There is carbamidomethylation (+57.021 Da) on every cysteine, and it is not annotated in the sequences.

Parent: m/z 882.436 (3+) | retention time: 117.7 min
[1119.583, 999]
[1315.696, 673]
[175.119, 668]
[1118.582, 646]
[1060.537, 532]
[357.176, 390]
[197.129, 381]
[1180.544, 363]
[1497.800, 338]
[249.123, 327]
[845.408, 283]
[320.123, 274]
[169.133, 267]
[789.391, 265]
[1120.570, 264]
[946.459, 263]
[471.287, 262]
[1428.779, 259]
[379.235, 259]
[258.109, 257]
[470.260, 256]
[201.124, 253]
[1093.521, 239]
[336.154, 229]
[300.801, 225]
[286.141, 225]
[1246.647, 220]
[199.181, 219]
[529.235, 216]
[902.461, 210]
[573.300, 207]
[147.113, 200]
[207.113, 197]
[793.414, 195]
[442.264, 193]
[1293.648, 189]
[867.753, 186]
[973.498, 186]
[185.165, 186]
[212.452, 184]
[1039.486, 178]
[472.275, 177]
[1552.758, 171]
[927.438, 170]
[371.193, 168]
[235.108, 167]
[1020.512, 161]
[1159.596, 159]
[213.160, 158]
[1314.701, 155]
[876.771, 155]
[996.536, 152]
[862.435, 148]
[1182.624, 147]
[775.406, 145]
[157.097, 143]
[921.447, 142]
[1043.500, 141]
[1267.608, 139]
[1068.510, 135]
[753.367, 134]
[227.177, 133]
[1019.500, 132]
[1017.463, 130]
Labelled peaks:
175.119 y(1) +R
573.300 y(5)
845.408 y(8) +GSQ
946.459 y(9) +T
1093.521 y(10) +F
1180.544 y(11) +S
1293.648 y(12) +I
157.097 b(2) +VG
286.141 b(3) +E
357.176 b(4) +A
470.260 b(5) +L
793.414 b(8) +VSH
529.235 b(10)^2 +PE[+37.9469]
1552.758 b(15)
775.406 b(8)-H2O
442.264 a(5)
258.109 internal-GEA
336.154 internal-SFT
371.193 internal-GEAL
Ranked matches: {"VGEALVSHPEVPVISFTGSQPTAER with a calcium ion in place of two protons (+37.947 Da) (unlocalised)": "90%"}
Measured neutral mass: 2644.286 Da

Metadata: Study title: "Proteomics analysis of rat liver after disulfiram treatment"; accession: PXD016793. Sample species: Rattus norvegicus. The sample: strain: Sprague-Dawley; material: liver; treatment: none (standard diet alone); dose: 0 mg/kg body weight; medium: standard diet; time: 12 weeks. Cleavage enzyme: trypsin. Measured on Q Exactive (HCD).